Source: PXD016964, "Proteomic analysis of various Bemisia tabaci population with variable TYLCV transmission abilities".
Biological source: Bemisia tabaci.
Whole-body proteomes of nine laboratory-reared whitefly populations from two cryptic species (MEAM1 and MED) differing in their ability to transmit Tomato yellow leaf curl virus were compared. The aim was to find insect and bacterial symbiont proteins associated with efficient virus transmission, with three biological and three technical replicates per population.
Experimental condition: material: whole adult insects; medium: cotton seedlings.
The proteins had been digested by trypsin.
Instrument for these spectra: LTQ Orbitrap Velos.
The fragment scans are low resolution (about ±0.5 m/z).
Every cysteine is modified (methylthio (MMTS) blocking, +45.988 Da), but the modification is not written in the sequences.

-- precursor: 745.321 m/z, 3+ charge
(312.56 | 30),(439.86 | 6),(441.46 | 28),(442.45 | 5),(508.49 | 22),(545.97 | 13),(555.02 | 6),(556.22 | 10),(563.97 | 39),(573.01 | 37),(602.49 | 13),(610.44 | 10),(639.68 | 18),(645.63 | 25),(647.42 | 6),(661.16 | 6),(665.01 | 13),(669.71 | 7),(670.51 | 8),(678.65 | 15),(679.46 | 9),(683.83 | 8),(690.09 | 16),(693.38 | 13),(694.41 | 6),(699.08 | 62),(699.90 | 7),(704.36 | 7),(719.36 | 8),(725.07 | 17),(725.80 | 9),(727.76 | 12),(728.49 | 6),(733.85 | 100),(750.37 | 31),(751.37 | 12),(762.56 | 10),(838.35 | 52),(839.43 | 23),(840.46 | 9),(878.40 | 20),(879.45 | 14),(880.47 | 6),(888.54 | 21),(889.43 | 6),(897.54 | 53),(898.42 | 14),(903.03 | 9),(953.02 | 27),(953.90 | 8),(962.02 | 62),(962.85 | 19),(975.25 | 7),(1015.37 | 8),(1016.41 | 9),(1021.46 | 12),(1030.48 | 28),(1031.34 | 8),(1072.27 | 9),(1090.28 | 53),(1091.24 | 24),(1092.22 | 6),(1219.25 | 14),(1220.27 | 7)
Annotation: 733.85 [b12-H2O²⁺], 699.08 [y11²⁺], 962.02 [b16²⁺], 897.54 [b15²⁺], 1090.28 [b9], 838.35 [b7], 563.97 [y9-H2O²⁺], 573.01 [y9²⁺], 750.37 [y6], 441.46 [y3], 1030.48 [b17²⁺], 953.02 [b16-H2O²⁺], 645.63 [y15³⁺], 1091.24 [b9 isotope], 839.43 [b7 isotope], 508.49 [y8²⁺], 888.54 [b15-H2O²⁺], 878.40 [y7], 678.65 [b11²⁺], 879.45 [y7 isotope], 602.49 [y14³⁺], 693.38 [y5], 545.97 [b9²⁺], 751.37 [y6 isotope], 1021.46 [b17-H2O²⁺], 762.56 [b13-H2O²⁺], 610.44 [b10²⁺], 556.22 [y4], 903.03 [y14²⁺], 683.83 [y16³⁺], 1015.37 [y8], 669.71 [b11-H2O²⁺], 975.25 [b8], 439.86 [y7²⁺], 694.41 [y5 isotope], 442.45 [y3 isotope]
Assignment: GQDEHRDHDEHKGHDEHR, almost certain
Modifications: none
Calculated mass: 2232.9394 Da
Intensity explained: 75%
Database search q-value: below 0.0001
Neutral mass: 2232.941 Da
Order taken from the database: G1-Q2, H5-D7